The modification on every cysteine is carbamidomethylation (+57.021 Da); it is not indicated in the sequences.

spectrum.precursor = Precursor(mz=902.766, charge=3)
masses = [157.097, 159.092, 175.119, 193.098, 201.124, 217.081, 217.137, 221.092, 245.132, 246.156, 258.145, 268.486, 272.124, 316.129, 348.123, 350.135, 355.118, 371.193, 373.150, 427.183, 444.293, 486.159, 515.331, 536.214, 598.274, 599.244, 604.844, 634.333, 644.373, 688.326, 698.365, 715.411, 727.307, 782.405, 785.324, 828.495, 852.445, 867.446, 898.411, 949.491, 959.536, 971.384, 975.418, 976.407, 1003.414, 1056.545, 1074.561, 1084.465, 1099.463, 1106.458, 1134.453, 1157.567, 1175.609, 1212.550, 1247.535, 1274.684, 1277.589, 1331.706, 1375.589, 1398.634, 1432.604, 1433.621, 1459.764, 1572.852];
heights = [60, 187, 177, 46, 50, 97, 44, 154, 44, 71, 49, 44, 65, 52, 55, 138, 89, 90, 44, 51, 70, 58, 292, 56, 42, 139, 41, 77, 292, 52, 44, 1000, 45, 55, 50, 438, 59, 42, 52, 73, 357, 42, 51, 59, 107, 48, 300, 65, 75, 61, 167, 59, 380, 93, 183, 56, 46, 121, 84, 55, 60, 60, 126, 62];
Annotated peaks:
157.097  GV internal
159.092  W immonium
175.119  y1
193.098  a2
201.124  VT internal
217.081  TD internal
217.137  MI-CO internal
221.092  b2
245.132  MI internal
246.156  y2
258.145  GVT internal
272.124  AEA internal
316.129  EW internal
348.123  TDM internal
350.135  b3
355.118  GCH internal
371.193  AEAV internal
373.150  GEW internal
444.293  y4
486.159  GCHM internal
515.331  y5
536.214  b4
644.373  y6
715.411  y7
828.495  y8
852.445  y17++
959.536  y9
975.418  a8
1003.414  b8
1056.545  y10-H2O
1074.561  y10
1106.458  a9
1134.453  b9
1175.609  y11
1247.535  b10
1274.684  y12
1331.706  y13
1375.589  b12
1432.604  b13
1459.764  y15
1572.852  y16
ID: YGEWLGCHMIGAGVTDMIAEAVVAR (0.99)
Molecular formula: C118H184N32O35S3 | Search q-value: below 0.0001 | Protein: Dihydrolipoyl dehydrogenase (Fjoh_4676, A5FAU2) | Protein positions: 401-425 | Organism: Flavobacterium johnsoniae

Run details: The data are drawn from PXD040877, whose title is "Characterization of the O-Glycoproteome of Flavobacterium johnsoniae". Sample species: Flavobacterium johnsoniae UW101. Proteolysis: trypsin. Data were collected on Orbitrap Fusion Lumos.